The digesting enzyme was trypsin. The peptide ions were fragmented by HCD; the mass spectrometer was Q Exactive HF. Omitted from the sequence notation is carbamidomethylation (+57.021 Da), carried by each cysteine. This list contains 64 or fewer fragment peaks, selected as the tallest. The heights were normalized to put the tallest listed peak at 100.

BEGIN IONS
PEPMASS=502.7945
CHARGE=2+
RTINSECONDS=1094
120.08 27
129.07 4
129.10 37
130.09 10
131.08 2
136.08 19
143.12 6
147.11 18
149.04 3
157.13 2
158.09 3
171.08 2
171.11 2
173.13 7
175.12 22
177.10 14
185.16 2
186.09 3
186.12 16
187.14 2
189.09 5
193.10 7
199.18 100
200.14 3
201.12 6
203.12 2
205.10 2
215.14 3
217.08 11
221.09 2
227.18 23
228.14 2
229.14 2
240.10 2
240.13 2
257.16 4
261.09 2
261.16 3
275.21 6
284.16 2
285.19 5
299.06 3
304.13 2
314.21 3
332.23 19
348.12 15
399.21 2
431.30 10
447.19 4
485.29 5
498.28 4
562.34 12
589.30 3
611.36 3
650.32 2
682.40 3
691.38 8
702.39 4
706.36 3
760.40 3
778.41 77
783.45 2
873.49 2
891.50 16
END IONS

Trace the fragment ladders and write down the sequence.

The precursor ion at m/z 502.7945 carries charge 2+, so its neutral mass is 1003.574 Da.

y ions, from the C-terminus, starting at water plus a proton (19.018):
y1 147.11: +128.09 = K
y2 275.21: +128.10 = K
y3 332.23: +57.02 = G
y4 431.30: +99.07 = V
y5 562.34: +131.04 = M
y6 691.38: +129.04 = E
y7 778.41: +87.03 = S
y8 891.50: +113.09 = L/I
Taking the last y ion from MH+ leaves 113.08 = L/I

Calculated mass 1003.574 Da; matched peptide LLSEMVGKK. Telling L from I takes more than these masses.

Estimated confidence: 99%
Annotated peaks:
129.10	y1-H2O
130.09	y1-NH3
147.11	y1
173.13	internal LS-CO
186.12	internal GK
189.09	internal SE-CO
199.18	a2
201.12	internal LS
217.08	internal SE
227.18	b2
261.09	internal EM
275.21	y2
285.19	internal VGK
332.23	y3
348.12	internal SEM
431.30	y4
447.19	internal SEMV
562.34	y5
691.38	y6
760.40	y7-H2O
778.41	y7
873.49	y8-H2O
891.50	y8